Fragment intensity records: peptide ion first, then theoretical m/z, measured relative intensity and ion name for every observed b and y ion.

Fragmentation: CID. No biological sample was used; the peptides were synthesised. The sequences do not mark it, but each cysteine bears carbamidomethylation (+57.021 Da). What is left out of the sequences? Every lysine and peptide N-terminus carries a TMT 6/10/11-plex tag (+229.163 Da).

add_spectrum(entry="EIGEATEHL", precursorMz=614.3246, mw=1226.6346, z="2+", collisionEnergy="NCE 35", mzs=[269.1608,359.2128,398.2034,472.2969,499.2511,529.3184,548.7772,570.2882,658.3609,729.3980,756.3522,830.4457,869.4363,959.4883], intensities=[15,3,4,4,4,2,100,6,10,9,2,11,2,62], label=["y2","b1","y3","b2","y4","b3","b8^2+","y5","b4","b5","y7","b6","y8","b7"])

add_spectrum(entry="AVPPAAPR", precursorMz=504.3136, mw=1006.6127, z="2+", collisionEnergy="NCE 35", mzs=[175.1190,256.1530,272.1717,301.2073,304.6794,343.2088,400.2757,414.2459,497.3285,511.2987,608.3515,665.4184,707.4199,736.4555,833.5082], intensities=[6,2,6,39,1,2,71,3,3,5,100,12,22,36,4], label=["y1","y5^2+","y2","b1","y6^2+","y3","b2","y4","b3","y5","y6","b5","y7","b6","b7"])

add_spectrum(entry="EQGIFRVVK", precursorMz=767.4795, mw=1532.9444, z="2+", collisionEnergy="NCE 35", mzs=[359.2128,376.2757,475.3441,480.7769,487.2714,524.3475,530.3110,544.2928,574.4125,579.8453,588.3767,657.3769,730.5137,804.4453,877.5821,960.5464,990.6661,1047.6876,1059.6149,1158.6832,1175.7462], intensities=[14,26,11,5,8,4,4,6,11,23,100,9,9,4,10,9,3,10,7,27,12], label=["b1","y1","y2","b6^2+","b2","y7^2+","b7^2+","b3","y3","b8^2+","y8^2+","b4","y4","b5","y5","b6","y6","y7","b7","b8","y8"])

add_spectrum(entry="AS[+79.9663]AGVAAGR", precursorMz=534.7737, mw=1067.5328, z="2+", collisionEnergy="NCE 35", mzs=[175.1190,232.1404,301.2073,303.1775,374.2146,468.2057,473.2831,530.3045,539.2428,596.2643,601.3416,695.3327,766.3698,768.3400,837.4069,894.4283], intensities=[10,7,18,11,36,22,15,2,2,8,100,30,17,5,11,9], label=["y1","y2","b1","y3","y4","b2","y5","y6","b3","b4","y7","b5","b6","y8","b7","b8"])